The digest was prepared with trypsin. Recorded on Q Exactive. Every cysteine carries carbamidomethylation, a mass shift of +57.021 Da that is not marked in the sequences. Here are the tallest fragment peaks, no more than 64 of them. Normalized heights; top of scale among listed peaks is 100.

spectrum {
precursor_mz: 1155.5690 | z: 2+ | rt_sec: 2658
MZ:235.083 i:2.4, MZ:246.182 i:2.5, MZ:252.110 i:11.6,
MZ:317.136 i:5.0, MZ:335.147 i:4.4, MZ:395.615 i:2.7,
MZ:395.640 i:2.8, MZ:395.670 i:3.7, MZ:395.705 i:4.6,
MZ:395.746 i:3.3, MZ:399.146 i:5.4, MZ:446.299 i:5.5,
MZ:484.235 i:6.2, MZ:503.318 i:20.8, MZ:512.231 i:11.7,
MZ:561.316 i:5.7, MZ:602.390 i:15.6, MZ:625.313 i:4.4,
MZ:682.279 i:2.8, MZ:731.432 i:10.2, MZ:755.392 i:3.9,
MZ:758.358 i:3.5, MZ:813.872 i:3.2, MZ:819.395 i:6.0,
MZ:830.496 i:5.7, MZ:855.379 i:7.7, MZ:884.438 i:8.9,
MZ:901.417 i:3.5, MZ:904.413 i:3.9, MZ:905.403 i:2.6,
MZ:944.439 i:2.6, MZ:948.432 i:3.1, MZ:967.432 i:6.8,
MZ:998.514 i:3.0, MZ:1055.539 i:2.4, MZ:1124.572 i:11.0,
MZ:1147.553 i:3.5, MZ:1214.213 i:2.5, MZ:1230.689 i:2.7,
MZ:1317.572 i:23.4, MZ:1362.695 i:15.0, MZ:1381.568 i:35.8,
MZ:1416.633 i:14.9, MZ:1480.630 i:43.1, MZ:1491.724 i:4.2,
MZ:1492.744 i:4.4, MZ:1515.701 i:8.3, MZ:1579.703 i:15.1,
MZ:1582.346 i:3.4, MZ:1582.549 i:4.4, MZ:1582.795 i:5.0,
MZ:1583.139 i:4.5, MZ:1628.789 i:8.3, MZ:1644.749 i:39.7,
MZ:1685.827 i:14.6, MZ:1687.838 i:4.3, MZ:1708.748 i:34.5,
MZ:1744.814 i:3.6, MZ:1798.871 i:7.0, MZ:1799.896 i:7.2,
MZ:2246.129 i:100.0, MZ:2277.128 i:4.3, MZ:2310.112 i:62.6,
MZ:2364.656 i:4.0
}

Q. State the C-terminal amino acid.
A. It is lysine (K).

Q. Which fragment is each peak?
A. 235.083 b2-NH3+, 246.182 y2+, 252.110 b2+, 335.147 b3-CH4SO+, 399.146 b3+, 446.299 y4+, 484.235 a4+, 503.318 y5+, 512.231 b4+, 561.316 b5-CH4SO+, 602.390 y6+, 625.313 b5+, 682.279 b12-H2O++, 731.432 y7+, 755.392 b7-CH4SO+, 819.395 b7+, 830.496 y8+, 884.438 b8-CH4SO+, 904.413 b16++, 948.432 b8+, 967.432 b18-H2O++, 1317.572 b12-CH4SO+, 1362.695 y13+, 1381.568 b12+, 1416.633 b13-CH4SO+, 1480.630 b13+, 1491.724 y14+, 1515.701 b14-CH4SO+, 1579.703 b14+, 1628.789 y15+, 1644.749 b15-CH4SO+, 1685.827 y16+, 1708.748 b15+, 2310.112 parent+

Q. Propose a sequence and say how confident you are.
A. HNM[Oxidation]ILGHESCGEVVEVGSLVK 99%